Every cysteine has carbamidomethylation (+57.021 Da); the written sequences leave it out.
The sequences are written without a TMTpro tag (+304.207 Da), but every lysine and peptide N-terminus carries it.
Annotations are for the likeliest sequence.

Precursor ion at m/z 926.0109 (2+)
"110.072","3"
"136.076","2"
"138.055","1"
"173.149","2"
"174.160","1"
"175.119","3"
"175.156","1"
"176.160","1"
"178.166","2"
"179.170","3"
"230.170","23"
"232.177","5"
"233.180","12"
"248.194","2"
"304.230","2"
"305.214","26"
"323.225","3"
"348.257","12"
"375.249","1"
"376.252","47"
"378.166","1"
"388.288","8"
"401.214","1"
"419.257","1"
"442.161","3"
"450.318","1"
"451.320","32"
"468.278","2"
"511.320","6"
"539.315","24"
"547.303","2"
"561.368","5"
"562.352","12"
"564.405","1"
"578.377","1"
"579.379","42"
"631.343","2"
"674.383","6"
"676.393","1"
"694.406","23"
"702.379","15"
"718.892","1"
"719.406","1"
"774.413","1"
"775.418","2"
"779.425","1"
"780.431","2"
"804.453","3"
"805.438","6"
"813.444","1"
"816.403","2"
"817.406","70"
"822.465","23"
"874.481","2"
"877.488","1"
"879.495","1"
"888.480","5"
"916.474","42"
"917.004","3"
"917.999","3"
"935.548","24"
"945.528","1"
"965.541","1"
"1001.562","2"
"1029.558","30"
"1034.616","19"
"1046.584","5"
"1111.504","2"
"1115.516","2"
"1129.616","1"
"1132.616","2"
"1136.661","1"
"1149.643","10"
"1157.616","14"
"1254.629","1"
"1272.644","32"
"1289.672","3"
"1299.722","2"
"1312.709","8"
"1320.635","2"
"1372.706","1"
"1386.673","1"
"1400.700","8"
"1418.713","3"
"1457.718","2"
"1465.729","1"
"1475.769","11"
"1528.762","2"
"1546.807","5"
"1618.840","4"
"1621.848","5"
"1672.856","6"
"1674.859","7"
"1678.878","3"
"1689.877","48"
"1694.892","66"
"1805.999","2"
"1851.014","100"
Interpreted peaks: 451.320 y1, 579.379 y2, 694.406 y3, 822.465 y4, 935.548 y5, 468.278 y5++, 1034.616 y6, 1149.643 y7, 1312.709 y8, 1475.769 y9, 376.252 b1, 539.315 b2, 702.379 b3, 817.406 b4, 916.474 b5, 1029.558 b6, 1157.616 b7, 1272.644 b8, 1400.700 b9, 561.368 y2-H2O, 562.352 y2-NH3, 676.393 y3-H2O, 804.453 y4-H2O, 805.438 y4-NH3, 1132.616 y7-NH3, 1254.629 b8-H2O, 348.257 a1, 511.320 a2, 674.383 a3, 888.480 a5, 1001.562 a6, 1129.616 a7, 1372.706 a9, 917.004 parent-H2O++, 1851.014 parent, 378.166 internal YDV, 442.161 internal YYD, 136.076 Y immonium, 305.214 whole tag
Peptide call: AYYDVLQDQK
Estimated confidence: secure
Formula: C72[13C]14H133N15[15N]4O25; Error: +0.1 ppm; Bonds covered: 9 of 9; Protein's organism: Python bivittatus; Precursor neutral mass: 1850.007 Da; Residues whose order the peaks leave open: none

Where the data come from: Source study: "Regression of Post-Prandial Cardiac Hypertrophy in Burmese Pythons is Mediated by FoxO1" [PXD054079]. In terms of species, the sample is from Python bivittatus. Conditions of this sample: material: heart ventricle tissue; mixed: pooled feeding timepoints (TMT multiplex). The peptides result from digestion with trypsin. The data come from Q Exactive HF-X. The software merged each recognised isotope cluster into one peak at charge 1.